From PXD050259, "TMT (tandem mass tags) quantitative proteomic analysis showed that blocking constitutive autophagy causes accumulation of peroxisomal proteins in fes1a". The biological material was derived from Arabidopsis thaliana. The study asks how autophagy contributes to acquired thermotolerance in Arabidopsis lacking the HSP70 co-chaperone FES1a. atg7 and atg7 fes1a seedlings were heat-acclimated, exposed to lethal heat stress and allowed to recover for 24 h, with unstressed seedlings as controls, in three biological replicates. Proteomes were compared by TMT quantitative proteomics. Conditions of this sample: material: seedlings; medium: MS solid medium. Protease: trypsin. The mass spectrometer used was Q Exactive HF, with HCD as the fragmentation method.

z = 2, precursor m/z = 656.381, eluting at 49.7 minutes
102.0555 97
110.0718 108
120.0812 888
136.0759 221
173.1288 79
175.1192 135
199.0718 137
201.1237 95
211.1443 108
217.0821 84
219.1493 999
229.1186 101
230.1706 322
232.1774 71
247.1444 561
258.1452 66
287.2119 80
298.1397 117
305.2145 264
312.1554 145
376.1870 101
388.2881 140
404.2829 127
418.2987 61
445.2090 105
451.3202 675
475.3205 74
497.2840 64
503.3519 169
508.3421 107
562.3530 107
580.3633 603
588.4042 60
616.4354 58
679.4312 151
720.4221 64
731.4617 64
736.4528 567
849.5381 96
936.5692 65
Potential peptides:
1. FVESLGVEK[TMTpro] (almost certain, 99%)
Chemical formula: C54[13C]7H99N11[15N]2O18; Monoisotopic mass: 1310.7407 Da; Matched intensity: 72%; Backbone bonds with an ion: 7 of 8; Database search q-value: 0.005; Order taken from the database: F1-V2
Peak annotations: immonium E (102.0555), immonium F (120.0812), internal-SL-CO (173.1288), internal-ES-H2O (199.0718), internal-SL (201.1237), internal-ES (217.0821), a2 (219.1493), internal-VE (229.1186), b2 (247.1444), internal-SLG (258.1452), intact tag (305.2145), b3 (376.1870), b4-H2O (445.2090), y1 (451.3202), y2-H2O (562.3530), y2 (580.3633), y3 (679.4312), y4 (736.4528), y5 (849.5381), y6 (936.5692)